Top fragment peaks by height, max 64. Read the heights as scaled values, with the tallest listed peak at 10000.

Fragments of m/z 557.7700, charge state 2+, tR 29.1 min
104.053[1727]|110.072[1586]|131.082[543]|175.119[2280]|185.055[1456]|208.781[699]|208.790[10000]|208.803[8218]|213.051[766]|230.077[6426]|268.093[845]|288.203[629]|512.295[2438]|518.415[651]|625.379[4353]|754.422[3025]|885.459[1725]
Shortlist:
#1 DNMELSHLR: firm
Modifications: none
Chemical formula: C45H75N15O16S
Monoisotopic mass: 1113.5237 Da
Error: +1.6 ppm
Explained intensity: 53%
Bond coverage: 6 of 8
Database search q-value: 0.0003
Observed mass: 1113.525 Da
Ion assignments: 175.119 y1, 288.203 y2, 512.295 y4, 625.379 y5, 754.422 y6, 885.459 y7, 230.077 b2, 213.051 b2-NH3, 104.053 immonium M, 110.072 immonium H

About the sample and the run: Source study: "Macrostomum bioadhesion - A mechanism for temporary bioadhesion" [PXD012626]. The sample was prepared from Macrostomum lignano. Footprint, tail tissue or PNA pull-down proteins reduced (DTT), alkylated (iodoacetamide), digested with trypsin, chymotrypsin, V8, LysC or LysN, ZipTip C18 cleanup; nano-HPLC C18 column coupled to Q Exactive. Sample details: strain: DV1; material: tail tissue; extract: deglycosylated. The peptides result from digestion with trypsin. Spectra were acquired by HCD fragmentation; the instrument was Q Exactive.